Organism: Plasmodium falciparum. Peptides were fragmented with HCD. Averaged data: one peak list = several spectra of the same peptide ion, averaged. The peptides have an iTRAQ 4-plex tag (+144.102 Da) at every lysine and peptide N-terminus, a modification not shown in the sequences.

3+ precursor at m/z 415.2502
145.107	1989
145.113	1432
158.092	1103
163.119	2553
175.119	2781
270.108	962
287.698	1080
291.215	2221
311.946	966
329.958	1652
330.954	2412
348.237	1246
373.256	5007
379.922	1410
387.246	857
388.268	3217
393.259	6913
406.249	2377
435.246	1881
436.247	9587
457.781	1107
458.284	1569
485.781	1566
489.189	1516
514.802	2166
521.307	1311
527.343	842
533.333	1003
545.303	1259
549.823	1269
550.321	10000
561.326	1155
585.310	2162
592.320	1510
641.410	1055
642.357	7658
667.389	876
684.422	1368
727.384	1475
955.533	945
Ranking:
- ANKPGDVVR (high)
Molecular formula: C48[13C]6H94N16[15N]2O15
Calculated mass: 1242.7288 Da
Intensity explained: 38%
Bonds covered: 7 of 8
Stretches of unproven order: G5-D6
Annotation:
145.107	1989 intact tag
145.113	1432 none
158.092	1103 y1-NH3
163.119	2553 none
175.119	2781 y1
270.108	962 PGD internal
287.698	1080 none
291.215	2221 none
311.946	966 none
329.958	1652 none
330.954	2412 none
348.237	1246 none
373.256	5007 y3
379.922	1410 none
387.246	857 none
388.268	3217 none
393.259	6913 none
406.249	2377 none
435.246	1881 none
436.247	9587 b6^2
457.781	1107 y7^2
458.284	1569 none
485.781	1566 b7^2
489.189	1516 none
514.802	2166 y8^2
521.307	1311 none
527.343	842 none
533.333	1003 none
545.303	1259 y5
549.823	1269 none
550.321	10000 none
561.326	1155 none
585.310	2162 none
592.320	1510 none
641.410	1055 none
642.357	7658 y6
667.389	876 none
684.422	1368 none
727.384	1475 none
955.533	945 none